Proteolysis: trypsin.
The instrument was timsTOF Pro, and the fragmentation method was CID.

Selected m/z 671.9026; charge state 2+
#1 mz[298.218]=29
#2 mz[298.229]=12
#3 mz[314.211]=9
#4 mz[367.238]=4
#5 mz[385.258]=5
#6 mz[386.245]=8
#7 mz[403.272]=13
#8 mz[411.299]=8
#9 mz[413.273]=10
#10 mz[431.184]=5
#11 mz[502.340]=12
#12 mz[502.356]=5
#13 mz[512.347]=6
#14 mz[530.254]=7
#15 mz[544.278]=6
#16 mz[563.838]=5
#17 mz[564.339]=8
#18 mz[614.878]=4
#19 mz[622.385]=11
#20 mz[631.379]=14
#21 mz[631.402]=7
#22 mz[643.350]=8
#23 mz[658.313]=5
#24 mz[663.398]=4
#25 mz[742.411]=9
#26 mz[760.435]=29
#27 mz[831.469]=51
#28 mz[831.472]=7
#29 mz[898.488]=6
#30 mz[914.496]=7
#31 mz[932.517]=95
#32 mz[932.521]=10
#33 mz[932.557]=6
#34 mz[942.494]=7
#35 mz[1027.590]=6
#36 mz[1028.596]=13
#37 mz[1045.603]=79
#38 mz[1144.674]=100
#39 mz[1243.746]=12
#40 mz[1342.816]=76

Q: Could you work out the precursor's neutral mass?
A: 1341.791 Da, found by subtracting 1.00728 from the m/z and multiplying the difference by 2.

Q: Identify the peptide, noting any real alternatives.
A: {"VVVLTAEEVQKK": 0.99}

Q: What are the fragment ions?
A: 298.218 is b(3); 314.211 is int(VLT); 385.258 is y(3)-H2O; 386.245 is y(3)-NH3; 403.272 is y(3); 411.299 is b(4); 431.184 is int(TAEE); 502.340 is y(4); 512.347 is b(5); 563.838 is y(10)-H2O^2+; 622.385 is y(11)^2+; 631.379 is y(5); 663.398 is precursor-NH3^2+; 742.411 is y(6)-H2O; 760.435 is y(6); 831.469 is y(7); 914.496 is y(8)-H2O; 932.517 is y(8); 1027.590 is y(9)-H2O; 1028.596 is y(9)-NH3; 1045.603 is y(9); 1144.674 is y(10); 1243.746 is y(11); 1342.816 is precursor

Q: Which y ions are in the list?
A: y3, y4, y5, y6, y7, y8, y9, y10 and y11.